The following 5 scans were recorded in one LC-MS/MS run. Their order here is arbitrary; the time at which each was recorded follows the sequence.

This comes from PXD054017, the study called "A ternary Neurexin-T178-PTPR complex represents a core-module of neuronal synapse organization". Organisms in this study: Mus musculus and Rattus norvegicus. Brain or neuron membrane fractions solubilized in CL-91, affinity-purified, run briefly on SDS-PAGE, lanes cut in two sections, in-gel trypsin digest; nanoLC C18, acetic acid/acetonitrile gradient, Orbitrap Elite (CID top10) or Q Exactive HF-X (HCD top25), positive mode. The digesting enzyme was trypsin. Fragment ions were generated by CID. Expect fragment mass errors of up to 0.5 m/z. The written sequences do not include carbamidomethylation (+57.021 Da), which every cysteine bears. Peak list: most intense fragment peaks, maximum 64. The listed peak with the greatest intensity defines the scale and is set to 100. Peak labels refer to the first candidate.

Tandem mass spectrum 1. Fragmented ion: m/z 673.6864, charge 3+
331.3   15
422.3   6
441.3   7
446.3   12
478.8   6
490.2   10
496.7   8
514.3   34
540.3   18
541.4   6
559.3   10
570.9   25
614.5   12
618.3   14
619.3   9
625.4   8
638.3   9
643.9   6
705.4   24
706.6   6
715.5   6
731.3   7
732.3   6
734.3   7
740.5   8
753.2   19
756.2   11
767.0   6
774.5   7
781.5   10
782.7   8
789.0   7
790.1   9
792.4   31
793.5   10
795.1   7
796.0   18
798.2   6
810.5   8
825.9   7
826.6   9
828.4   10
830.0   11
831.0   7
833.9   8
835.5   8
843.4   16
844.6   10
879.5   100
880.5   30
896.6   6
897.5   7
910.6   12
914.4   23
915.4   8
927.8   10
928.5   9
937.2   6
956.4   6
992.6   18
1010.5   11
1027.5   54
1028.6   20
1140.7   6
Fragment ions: y4 at 490.2 | y5 +Q at 618.3 | y6 +S at 705.4 | y7 +S at 792.4 | y8 +S at 879.5 | y9 +I at 992.6 | y9 2+ at 496.7 | y13 2+ at 740.5 | y14 2+ +V at 790.1 | y16 2+ +LQ at 910.6 | b4 at 441.3 | b5 +V at 540.3 | b8 +MEN at 914.4 | b9 +L at 1027.5 | b9 2+ at 514.3 | b10 +I at 1140.7 | b10 2+ at 570.9 | b11 2+ +S at 614.5 | b15 2+ at 830.0 | b17 2+ +TI at 937.2 | y7-H2O at 774.5 | b8-NH3 at 897.5 | b9-NH3 at 1010.5 | b5 iso1 at 541.4 | y6 iso1 at 706.6 | y7 iso1 at 793.5 | b8 iso1 at 915.4 | b9 iso1 at 1028.6
Candidate: AQLQVMENLISSSQETIK
Reliability: very strong
tR = 67.6 min

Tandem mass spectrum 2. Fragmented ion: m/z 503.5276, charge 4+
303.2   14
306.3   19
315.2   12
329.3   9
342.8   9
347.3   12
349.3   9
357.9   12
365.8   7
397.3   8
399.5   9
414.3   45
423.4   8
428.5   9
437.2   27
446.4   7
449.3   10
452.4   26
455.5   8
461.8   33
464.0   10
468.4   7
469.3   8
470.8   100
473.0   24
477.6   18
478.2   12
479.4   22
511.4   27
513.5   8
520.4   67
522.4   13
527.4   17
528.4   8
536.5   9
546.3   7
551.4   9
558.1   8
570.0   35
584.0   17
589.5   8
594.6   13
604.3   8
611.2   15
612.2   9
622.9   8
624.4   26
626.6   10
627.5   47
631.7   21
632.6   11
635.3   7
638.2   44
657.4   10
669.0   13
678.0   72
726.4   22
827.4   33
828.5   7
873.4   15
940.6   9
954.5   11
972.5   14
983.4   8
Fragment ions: y3 +HLK at 397.3 | y5 +TL at 611.2 | y5 2+ at 306.3 | y6 +D at 726.4 | y7 +T at 827.4 | y7 2+ at 414.3 | y8 +L at 940.6 | y8 2+ at 470.8 | y9 2+ +V at 520.4 | y10 2+ +V at 570.0 | y11 2+ +D at 627.5 | y12 2+ +T at 678.0 | y16 3+ at 638.2 | b5 at 657.4 | b5 2+ at 329.3 | b7 +TD at 873.4 | b7 2+ at 437.2 | b8 +V at 972.5 | b9 2+ +V at 536.5 | b9-H2O 2+ at 527.4 | y7 iso1 at 828.5
Candidate: VKNWETDVVLTDTLHLK
Reliability: very strong
tR = 59.4 min

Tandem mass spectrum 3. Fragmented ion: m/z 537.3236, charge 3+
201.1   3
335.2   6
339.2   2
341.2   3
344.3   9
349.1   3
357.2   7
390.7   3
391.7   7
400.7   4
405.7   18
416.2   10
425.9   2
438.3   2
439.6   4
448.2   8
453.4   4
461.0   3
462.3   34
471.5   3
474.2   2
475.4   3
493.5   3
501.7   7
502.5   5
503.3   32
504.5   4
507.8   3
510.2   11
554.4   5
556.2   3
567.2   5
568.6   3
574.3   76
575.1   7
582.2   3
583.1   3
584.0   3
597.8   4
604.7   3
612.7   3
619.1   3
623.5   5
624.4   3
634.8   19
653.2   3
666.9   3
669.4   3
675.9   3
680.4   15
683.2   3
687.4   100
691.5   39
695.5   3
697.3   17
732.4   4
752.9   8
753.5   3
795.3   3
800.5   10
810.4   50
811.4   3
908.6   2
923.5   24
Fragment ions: y7 at 810.4 | y7 2+ at 405.7 | y8 +L at 923.5 | y8 2+ at 462.3 | b7 at 687.4 | b7 2+ at 344.3 | b8 +L at 800.5 | y6-H2O at 695.5 | y7 iso1 at 811.4
Candidate: KVTASLSLPDPQILK
Reliability: very strong
tR = 62.7 min

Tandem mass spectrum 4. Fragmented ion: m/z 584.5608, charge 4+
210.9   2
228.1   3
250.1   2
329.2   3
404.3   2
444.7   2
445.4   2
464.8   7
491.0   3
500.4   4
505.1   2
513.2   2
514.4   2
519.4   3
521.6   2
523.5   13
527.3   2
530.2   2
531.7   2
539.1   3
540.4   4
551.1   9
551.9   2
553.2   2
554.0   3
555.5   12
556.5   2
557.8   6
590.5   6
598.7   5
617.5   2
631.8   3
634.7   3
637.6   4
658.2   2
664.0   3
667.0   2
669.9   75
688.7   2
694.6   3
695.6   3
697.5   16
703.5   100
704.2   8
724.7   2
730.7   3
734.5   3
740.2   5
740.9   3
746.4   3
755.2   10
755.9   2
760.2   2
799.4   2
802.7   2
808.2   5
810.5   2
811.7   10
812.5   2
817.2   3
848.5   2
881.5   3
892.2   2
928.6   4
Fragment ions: y3 +KEK at 404.3 | y4 +D at 519.4 | y5 +A at 590.5 | y6 +I at 703.5 | y9 +PGA at 928.6 | y13 2+ at 667.0 | y19 3+ at 669.9 | y20-H2O 3+ at 697.5
Candidate: VQTPQSPHQHPVAPGAIADKEK
Reliability: very strong
tR = 27.4 min

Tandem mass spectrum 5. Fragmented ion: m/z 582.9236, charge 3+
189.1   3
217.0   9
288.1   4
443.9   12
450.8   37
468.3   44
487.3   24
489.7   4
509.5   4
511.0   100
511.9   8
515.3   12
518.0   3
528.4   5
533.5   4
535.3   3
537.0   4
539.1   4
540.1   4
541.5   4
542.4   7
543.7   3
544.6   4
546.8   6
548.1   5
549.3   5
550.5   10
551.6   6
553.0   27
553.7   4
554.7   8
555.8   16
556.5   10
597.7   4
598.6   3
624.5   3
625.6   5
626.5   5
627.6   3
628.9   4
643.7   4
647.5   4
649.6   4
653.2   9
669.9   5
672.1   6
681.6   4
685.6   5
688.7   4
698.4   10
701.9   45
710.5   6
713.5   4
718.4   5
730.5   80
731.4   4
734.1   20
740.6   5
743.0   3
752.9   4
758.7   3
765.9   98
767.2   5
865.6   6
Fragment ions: y8 2+ at 450.8 | y9 2+ +E at 515.3 | y11 2+ +M[Oxidation]E at 653.2 | y12 2+ +P at 701.9 | y12 3+ at 468.3 | y13 2+ +G at 730.5 | y13 3+ at 487.3 | y14 2+ +A at 765.9 | y14 3+ at 511.0 | b2 +SE at 217.0 | b3 +A at 288.1 | b7 at 718.4 | a2 at 189.1 | b10 2+ or y5 at 550.5
Candidate: SEAGPM[Oxidation]EEPRPCSAGR
Reliability: very strong
tR = 21.8 min